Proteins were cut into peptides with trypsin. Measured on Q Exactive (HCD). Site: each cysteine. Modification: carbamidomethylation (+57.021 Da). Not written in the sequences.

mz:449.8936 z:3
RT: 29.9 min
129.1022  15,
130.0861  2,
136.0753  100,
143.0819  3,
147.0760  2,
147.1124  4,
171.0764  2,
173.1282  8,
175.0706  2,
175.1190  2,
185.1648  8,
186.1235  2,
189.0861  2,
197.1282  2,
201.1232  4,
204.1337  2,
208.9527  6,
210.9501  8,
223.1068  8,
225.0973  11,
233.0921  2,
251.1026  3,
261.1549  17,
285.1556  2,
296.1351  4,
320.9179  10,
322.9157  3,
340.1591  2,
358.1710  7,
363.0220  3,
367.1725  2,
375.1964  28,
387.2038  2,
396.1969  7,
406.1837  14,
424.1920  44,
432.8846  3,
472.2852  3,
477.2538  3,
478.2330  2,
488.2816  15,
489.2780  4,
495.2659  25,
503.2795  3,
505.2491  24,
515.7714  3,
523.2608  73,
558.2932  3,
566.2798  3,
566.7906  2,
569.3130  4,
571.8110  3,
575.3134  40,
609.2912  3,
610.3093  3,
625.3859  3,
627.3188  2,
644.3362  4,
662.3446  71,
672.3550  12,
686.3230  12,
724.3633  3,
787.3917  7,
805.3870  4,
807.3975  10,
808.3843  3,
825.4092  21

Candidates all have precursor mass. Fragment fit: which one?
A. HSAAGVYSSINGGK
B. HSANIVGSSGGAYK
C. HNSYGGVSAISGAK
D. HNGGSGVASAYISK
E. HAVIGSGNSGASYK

Result: A, HSAAGVYSSINGGK.

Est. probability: 99%
Ions assigned: y1-H2O (129.1022) | y1-NH3 (130.0861) | immonium Y (136.0753) | int. AA (143.0819) | int. SS-CO (147.0760) | y1 (147.1124) | int. SI-CO (173.1282) | int. SS (175.0706) | y2-H2O (186.1235) | int. SI (201.1232) | y2 (204.1337) | int. YS-CO (223.1068) | b2 (225.0973) | int. YS-H2O (233.0921) | int. YS (251.1026) | y3 (261.1549) | int. ING (285.1556) | b3 (296.1351) | y4-NH3 (358.1710) | b4 (367.1725) | y4 (375.1964) | a5 (396.1969) | b5-H2O (406.1837) | b5 (424.1920) | b10-H2O^2 (478.2330) | y5 (488.2816) | a6 (495.2659) | b6-H2O (505.2491) | b6 (523.2608) | y6 (575.3134) | y7-H2O (644.3362) | y7 (662.3446) | b7 (686.3230) | y8-H2O (807.3975) | y8-NH3 (808.3843) | y8 (825.4092)